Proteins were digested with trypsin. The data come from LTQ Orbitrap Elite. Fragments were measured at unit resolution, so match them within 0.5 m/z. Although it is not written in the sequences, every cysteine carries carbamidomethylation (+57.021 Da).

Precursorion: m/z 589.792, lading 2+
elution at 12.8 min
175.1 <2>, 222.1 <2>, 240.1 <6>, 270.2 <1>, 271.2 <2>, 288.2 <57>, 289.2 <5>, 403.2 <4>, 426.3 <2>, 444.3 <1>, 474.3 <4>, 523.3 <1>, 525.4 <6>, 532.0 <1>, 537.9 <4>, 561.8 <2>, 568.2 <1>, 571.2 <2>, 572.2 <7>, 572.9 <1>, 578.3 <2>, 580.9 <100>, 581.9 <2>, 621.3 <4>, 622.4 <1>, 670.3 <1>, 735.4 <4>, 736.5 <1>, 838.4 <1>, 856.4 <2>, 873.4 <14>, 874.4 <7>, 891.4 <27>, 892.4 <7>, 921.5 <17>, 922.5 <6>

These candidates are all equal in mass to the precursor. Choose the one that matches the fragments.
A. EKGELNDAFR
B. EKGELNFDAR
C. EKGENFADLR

The peptide is EKGENFADLR (C). Tally of matched b and y ions: 6 for A, 6 for B and 10 for C.

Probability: 99%
Fragment ions: 175.1: y1+, 240.1: b2-H2O+, 271.2: y2-NH3+, 288.2: y2+, 403.2: y3+, 474.3: y4+, 525.4: y9++, 580.9: prec-H2O++, 621.3: y5+, 622.4: y5+ M+1, 735.4: y6+, 736.5: y6+ M+1, 873.4: b8-H2O+, 891.4: b8+, 892.4: b8+ M+1, 921.5: y8+, 922.5: y8+ M+1